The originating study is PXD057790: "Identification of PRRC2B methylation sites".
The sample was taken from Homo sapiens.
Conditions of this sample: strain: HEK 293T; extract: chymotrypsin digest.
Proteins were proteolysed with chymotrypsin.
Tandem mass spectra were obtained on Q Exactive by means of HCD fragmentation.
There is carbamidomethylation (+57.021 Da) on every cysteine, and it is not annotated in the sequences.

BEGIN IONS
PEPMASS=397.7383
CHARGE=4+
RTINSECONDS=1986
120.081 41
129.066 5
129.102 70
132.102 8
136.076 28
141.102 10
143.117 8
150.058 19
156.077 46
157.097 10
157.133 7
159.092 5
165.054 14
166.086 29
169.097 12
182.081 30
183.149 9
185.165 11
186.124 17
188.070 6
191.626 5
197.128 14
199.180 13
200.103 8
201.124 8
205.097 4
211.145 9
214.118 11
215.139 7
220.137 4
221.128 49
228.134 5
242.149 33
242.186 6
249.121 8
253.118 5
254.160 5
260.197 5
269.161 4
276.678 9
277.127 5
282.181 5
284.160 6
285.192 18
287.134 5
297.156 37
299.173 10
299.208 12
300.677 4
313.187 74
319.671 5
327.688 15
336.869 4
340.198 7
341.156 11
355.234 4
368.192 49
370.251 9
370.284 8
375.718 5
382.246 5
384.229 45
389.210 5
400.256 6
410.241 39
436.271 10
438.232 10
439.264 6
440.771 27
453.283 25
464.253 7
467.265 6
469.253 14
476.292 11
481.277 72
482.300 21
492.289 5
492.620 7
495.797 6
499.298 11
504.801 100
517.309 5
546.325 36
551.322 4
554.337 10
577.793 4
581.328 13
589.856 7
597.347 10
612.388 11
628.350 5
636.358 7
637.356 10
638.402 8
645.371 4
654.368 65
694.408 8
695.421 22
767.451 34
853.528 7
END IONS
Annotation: 156.077 y1, 183.149 a2, 211.145 b2, 228.134 AVG internal, 242.149 GAI internal, 282.181 b3, 297.156 PAQ internal, 299.173 y5 2+, 299.208 IGK internal, 327.688 y6 2+, 336.869 y10 3+, 341.156 y3, 355.234 GAII internal, 368.192 PAQA internal, 375.718 y7-NH3 2+, 382.246 a4, 384.229 y7 2+, 410.241 b4, 440.771 y8 2+, 453.283 a5, 464.253 b5-NH3, 467.265 PAQAV internal, 469.253 y4, 476.292 y9 2+, 481.277 b5, 492.289 y15 3+, 492.620 y15 3+ 13C, 504.801 y10 2+, 554.337 y11 2+, 589.856 y12 2+, 597.347 y5, 645.371 y13-NH3 2+, 654.368 y6, 767.451 y7
Assignment: IPAQAVGAIIGKKGQH (near certain)
Bonds covered: 14 of 15
Protein match: Insulin-like growth factor 2 mRNA-binding protein 1 (IGF2BP1, Q9NZI8)
Location: 412-427
Species: Homo sapiens
Observed mass: 1586.924 Da
Termini: one end was not made by the enzyme
Residues the ladder does not order: G14-Q15